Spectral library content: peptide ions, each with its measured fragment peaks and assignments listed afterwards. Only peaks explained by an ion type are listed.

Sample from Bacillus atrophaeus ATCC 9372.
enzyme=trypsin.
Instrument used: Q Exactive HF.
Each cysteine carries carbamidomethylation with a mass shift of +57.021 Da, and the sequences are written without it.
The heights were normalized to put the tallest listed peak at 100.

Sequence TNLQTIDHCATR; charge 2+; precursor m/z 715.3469
[1214.583,16%] y10
[1101.508,33%] y9
[1084.488,14%] y9-NH3
[1083.485,11%] b9
[973.451,78%] y8
[872.406,37%] y7
[759.319,47%] y6
[706.833,17%] precursor-NH3²⁺
[706.336,12%] precursor-H2O²⁺
[664.820,9%] y11²⁺
[644.292,67%] y5
[607.801,29%] y10²⁺
[598.795,6%] y10-H2O²⁺
[551.260,7%] y9²⁺
[542.750,21%] y9-NH3²⁺
[540.276,5%] b5-H2O
[507.234,17%] y4
[457.242,7%] b4
[440.213,4%] b4-NH3
[347.203,7%] y3
[329.181,29%] b3
[242.150,13%] int LQ
[216.098,100%] b2
[188.103,6%] a2
[175.119,9%] y1
[101.072,7%] imm Q
How sure: very high, 99%

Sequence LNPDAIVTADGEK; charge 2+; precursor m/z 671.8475
[1115.559,98%] y11
[1018.496,29%] y10
[903.467,47%] y9
[832.434,29%] y8
[719.352,73%] y7
[620.291,47%] y6
[558.282,45%] y11²⁺
[284.125,50%] int PDA
[228.134,51%] b2
[211.107,27%] b2-NH3
[147.113,33%] y1
[130.087,21%] y1-NH3
[129.102,100%] y1-H2O
How sure: very high, 99%

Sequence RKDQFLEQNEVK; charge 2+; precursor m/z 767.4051
[1387.698,28%] b11
[1288.626,80%] b10
[917.485,44%] b7
[788.442,28%] b6
[758.892,100%] precursor-NH3²⁺
[694.355,25%] b11²⁺
[644.818,84%] b10²⁺
[617.330,19%] y5
[523.281,16%] b8²⁺
[489.266,16%] y4
[400.231,49%] b3
[375.225,24%] y3
[357.213,18%] y3-H2O
[246.182,72%] y2
[244.094,20%] int DQ
[147.113,53%] y1
[130.087,18%] y1-NH3
[129.103,53%] y1-H2O
How sure: very high, 99%

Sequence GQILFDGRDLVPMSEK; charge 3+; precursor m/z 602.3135
[810.420,22%] y14²⁺
[753.882,54%] y13²⁺
[697.338,34%] y12²⁺
[623.809,11%] y11²⁺
[591.281,59%] y5
[573.268,8%] y5-H2O
[566.293,36%] y10²⁺
[445.173,10%] int PMSE
[363.187,19%] y3
[299.171,15%] b3
[258.142,18%] y2-H2O
[186.087,100%] b2
[169.061,34%] b2-NH3
[147.113,21%] y1
[130.087,12%] y1-NH3
[129.102,33%] y1-H2O
How sure: very high, 99%